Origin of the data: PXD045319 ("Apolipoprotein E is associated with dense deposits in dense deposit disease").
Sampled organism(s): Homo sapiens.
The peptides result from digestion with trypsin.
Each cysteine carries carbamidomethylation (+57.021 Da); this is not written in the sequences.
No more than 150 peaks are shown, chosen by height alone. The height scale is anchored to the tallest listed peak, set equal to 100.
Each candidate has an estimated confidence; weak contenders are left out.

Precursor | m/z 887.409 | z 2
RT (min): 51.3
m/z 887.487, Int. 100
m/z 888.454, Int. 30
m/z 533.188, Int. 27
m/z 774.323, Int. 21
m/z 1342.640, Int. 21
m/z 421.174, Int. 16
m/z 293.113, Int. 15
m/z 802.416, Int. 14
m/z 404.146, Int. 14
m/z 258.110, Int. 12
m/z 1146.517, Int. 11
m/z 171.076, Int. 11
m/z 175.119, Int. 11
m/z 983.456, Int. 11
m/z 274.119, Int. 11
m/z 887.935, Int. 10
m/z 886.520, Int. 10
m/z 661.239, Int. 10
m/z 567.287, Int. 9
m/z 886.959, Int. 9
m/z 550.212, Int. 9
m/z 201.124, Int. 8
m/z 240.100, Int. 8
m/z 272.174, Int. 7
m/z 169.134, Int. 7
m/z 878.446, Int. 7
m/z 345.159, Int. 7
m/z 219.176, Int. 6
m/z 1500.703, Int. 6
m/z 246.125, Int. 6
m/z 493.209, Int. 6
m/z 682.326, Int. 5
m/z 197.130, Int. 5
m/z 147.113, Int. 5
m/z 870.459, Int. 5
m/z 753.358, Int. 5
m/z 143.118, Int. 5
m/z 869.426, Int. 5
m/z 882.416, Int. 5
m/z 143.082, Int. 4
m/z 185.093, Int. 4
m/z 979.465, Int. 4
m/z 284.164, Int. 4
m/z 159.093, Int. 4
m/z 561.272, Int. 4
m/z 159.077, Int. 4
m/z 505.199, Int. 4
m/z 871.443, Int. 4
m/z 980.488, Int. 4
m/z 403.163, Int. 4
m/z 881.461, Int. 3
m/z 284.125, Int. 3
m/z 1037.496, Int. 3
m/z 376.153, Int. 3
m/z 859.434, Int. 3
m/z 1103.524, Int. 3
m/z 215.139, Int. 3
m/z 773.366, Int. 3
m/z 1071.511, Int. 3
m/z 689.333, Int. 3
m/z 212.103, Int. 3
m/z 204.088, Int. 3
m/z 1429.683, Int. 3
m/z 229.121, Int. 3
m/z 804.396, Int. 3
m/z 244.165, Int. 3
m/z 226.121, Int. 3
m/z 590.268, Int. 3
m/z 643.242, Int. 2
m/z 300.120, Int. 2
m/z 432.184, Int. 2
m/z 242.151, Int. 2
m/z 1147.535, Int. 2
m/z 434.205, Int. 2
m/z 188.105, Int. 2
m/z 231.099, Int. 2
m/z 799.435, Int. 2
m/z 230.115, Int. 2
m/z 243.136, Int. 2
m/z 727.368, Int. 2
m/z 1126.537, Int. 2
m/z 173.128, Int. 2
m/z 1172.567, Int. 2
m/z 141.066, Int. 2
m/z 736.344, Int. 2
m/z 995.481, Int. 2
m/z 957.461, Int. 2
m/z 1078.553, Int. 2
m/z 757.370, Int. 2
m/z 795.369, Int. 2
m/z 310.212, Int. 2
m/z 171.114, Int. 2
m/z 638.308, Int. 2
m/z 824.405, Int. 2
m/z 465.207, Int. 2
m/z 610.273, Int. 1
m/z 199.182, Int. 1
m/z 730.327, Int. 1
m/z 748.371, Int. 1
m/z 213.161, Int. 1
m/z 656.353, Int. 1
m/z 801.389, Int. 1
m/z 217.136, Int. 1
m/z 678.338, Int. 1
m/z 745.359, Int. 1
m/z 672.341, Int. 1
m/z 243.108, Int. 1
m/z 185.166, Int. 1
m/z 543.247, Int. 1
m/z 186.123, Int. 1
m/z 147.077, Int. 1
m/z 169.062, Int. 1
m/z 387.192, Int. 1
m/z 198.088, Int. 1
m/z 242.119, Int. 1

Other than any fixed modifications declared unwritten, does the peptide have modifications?
No, there is none to report.

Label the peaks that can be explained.
y12+ 1342.64, DGTF internal 421.17, y10+ 1146.52, y1+ 175.12, y9+ 983.46, b2+ 274.12, y5+ 567.29, b3+ 345.16, y14+ 1500.70, a2+ 246.13, y6+ 682.33, y7+ 753.36, y8+ 882.42, SPV internal 284.16, W immonium 159.09, b7-H2O+ 773.37, y13+ 1429.68, b4+ 432.18, y7-NH3+ 736.34

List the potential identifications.
SWASPVYTEADGTFSR
Certainty: almost certain, 99%

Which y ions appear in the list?
y1, y5, y6, y7, y8, y9, y10, y12, y13 and y14.

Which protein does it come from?
Isoform 3 of LIM domain only protein 7 (LMO7, Q8WWI1-3), residues 342 to 357.